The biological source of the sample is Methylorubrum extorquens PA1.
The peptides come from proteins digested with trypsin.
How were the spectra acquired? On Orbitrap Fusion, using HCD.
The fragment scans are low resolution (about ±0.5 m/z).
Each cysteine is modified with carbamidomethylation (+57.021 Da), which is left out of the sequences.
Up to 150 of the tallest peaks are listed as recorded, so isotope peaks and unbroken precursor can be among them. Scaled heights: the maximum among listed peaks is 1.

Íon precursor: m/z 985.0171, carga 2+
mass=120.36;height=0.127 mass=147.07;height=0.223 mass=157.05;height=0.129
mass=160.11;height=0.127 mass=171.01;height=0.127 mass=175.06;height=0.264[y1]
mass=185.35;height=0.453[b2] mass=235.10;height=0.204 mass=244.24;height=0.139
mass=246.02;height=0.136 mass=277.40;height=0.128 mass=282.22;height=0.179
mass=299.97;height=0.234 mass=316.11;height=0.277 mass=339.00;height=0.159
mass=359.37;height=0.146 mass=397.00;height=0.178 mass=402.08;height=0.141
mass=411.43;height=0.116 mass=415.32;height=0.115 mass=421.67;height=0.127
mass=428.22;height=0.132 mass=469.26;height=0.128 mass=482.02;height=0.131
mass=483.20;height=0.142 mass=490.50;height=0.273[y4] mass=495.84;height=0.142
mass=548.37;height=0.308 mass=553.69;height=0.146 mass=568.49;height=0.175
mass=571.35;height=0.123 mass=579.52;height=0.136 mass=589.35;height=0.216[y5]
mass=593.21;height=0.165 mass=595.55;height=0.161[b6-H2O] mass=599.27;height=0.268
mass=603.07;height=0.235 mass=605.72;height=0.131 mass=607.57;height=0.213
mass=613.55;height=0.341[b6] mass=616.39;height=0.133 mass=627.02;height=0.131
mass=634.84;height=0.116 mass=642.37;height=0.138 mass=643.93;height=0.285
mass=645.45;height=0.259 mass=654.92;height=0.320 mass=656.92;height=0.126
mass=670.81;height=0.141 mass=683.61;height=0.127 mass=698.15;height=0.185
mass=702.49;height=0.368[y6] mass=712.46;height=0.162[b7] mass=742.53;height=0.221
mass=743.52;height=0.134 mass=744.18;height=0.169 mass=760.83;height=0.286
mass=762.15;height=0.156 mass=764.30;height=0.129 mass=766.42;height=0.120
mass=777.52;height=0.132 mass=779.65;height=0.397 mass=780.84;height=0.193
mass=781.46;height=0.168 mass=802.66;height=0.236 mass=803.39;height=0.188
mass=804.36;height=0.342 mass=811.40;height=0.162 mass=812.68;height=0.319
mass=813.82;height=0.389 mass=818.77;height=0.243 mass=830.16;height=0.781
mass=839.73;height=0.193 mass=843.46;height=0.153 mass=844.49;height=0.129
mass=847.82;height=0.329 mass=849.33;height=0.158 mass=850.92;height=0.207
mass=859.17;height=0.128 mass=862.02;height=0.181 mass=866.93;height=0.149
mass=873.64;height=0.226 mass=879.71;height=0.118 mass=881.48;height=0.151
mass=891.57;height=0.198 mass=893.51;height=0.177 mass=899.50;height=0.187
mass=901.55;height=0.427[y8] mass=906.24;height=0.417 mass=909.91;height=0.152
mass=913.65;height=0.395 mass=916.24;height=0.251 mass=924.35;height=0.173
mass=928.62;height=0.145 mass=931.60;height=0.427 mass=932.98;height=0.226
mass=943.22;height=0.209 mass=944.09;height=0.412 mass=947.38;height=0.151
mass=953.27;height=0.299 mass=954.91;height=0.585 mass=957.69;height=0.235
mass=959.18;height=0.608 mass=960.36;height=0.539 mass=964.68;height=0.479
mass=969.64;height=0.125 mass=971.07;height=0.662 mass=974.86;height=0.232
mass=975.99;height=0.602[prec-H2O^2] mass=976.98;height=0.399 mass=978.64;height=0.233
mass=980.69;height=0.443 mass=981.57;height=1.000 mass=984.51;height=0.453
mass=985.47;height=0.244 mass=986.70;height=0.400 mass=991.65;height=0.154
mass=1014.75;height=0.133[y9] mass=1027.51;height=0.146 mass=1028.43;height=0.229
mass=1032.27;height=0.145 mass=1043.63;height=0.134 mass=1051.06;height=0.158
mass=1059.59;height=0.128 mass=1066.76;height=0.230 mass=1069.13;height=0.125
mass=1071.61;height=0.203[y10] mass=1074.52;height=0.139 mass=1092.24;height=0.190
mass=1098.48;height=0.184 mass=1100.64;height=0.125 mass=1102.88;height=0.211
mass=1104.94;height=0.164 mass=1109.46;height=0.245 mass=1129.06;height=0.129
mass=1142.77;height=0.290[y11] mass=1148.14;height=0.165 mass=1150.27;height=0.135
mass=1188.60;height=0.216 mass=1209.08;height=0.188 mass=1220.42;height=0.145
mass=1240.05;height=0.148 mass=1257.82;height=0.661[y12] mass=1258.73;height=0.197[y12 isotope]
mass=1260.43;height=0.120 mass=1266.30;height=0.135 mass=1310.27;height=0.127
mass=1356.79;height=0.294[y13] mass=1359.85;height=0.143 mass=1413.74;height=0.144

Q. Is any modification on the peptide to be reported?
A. The answer is no.

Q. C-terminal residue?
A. It is arginine (R).

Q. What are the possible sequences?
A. ALLGEEVDAGLAQLVEDAR
Conf.: almost certain, 99%

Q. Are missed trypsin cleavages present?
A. There are none.